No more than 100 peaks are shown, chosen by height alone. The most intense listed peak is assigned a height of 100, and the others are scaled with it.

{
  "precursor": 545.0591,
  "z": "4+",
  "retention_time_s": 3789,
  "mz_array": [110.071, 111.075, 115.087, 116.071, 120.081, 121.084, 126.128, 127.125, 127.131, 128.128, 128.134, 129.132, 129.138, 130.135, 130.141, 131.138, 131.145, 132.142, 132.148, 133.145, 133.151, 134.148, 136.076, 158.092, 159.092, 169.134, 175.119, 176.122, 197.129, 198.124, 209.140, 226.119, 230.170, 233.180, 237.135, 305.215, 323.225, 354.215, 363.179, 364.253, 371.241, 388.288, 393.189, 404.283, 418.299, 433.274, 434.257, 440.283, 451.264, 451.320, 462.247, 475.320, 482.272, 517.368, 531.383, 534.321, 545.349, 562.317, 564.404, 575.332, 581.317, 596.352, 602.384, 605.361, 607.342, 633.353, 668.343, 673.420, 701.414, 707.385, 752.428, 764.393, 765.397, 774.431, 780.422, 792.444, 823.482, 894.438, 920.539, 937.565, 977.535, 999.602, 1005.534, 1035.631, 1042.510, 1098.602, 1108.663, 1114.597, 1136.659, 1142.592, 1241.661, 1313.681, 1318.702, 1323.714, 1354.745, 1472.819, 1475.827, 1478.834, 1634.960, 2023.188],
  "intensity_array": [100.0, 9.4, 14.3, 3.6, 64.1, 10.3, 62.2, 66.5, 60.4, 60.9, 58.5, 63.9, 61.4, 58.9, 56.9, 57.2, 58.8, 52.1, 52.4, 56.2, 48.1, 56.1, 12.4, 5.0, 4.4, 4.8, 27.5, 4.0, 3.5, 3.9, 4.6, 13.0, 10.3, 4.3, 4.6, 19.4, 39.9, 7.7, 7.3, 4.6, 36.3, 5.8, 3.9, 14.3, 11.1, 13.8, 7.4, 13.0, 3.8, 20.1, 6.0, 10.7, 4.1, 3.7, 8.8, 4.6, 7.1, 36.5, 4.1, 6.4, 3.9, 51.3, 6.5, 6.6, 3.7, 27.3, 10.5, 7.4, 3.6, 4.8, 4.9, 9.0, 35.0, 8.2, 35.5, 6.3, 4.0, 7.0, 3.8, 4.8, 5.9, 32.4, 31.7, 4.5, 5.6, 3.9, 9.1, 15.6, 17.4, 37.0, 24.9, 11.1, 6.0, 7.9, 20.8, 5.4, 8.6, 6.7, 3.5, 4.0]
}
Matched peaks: y1 +R = 175.12, y3 +PV = 371.24, y5 +PQ = 596.35, y7 +VQ = 823.48, y9 +VL = 1035.63, y11+++ +QH = 434.26, b1 +(tmtpro)-Q = 433.27, b2 +E = 562.32, b3 +A = 633.35, b4 +F = 780.42, b6 +PQ = 1005.53, b7 +H = 1142.59, b8 +V = 1241.66, b9 +L = 1354.75, y1-NH3 = 158.09, y3-NH3 = 354.22, y4-NH3 = 482.27, y6-NH3 = 707.39, a2 = 534.32, a3 = 605.36, a4 = 752.43, a6 = 977.54, a7 = 1114.60, PV-CO internal = 169.13, PV internal = 197.13, PQ-CO internal = 198.12, HV-CO internal = 209.14, PQ internal = 226.12, HV internal = 237.14, PQH internal = 363.18, PQHV internal = 462.25, PQHVL internal = 575.33, Imm-H = 110.07, Imm-F = 120.08, whole tag = 305.22, reporter ion = 126.13, reporter ion = 127.13, reporter ion = 127.13, reporter ion = 128.13, reporter ion = 128.13, reporter ion = 129.13, reporter ion = 129.14, reporter ion = 130.14, reporter ion = 130.14, reporter ion = 131.14, reporter ion = 131.15, reporter ion = 132.14, reporter ion = 132.15, reporter ion = 133.15, reporter ion = 133.15, reporter ion = 134.15, Imm-H iso1 = 111.08, Imm-F iso1 = 121.08, y1 iso1 = 176.12
Candidate sequences:
1. (tmtpro)-QEAFPQHVLVQPQPVR (confidence 99%)
PTMs: a TMTpro tag on the N-terminus | Chemical formula: C93[13C]7H158N26[15N]2O26 | Mass error: -0.2 ppm | Intensity explained: 79% | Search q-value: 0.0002 | Protein match: Myocardin related transcription factor B (Mrtfb, A0A8I6GJE3) | Residues: 811-826 | Stretches of unproven order: V10-Q11, P12-Q13, P14-V15

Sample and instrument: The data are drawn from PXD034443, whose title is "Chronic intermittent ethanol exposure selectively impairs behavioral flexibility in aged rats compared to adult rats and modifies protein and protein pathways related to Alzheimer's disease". The sample was prepared from Rattus norvegicus. Experimental condition: material: hippocampus; time: young adult (8 weeks old at start); tmt mix: ethanol gavage and water gavage rats; fraction: 2. Peptides were generated by digestion with trypsin. These spectra were measured on Q Exactive HF.